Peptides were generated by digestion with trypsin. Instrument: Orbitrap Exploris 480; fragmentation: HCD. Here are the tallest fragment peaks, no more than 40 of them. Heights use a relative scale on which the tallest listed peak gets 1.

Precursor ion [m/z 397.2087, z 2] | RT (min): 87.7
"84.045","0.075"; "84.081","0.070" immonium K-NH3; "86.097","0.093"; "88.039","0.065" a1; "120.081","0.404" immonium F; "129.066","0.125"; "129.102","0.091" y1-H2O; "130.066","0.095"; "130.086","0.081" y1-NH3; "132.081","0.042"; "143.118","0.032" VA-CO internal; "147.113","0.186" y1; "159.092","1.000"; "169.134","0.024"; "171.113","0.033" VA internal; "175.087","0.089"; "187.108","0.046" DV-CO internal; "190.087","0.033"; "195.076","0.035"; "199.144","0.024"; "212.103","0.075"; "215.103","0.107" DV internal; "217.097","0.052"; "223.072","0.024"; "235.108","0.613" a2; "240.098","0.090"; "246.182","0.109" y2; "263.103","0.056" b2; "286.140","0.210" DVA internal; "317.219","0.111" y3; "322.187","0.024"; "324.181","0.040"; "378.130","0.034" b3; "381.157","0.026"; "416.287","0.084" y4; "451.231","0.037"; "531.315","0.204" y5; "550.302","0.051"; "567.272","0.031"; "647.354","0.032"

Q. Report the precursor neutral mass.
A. By the relation M = (m/z − 1.00728) × 2, M is 792.403 Da.

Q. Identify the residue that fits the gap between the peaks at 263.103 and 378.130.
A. The gap equals 115.027 and corresponds to aspartate (D), which has a residue mass of 115.027.

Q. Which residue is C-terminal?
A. Lysine, i.e. K.

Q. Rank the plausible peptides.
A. DFDVAVK
ID confidence: 99%

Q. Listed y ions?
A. y1, y2, y3, y4 and y5.

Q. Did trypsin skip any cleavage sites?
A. Missed sites: 0.

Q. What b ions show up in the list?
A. b2 and b3.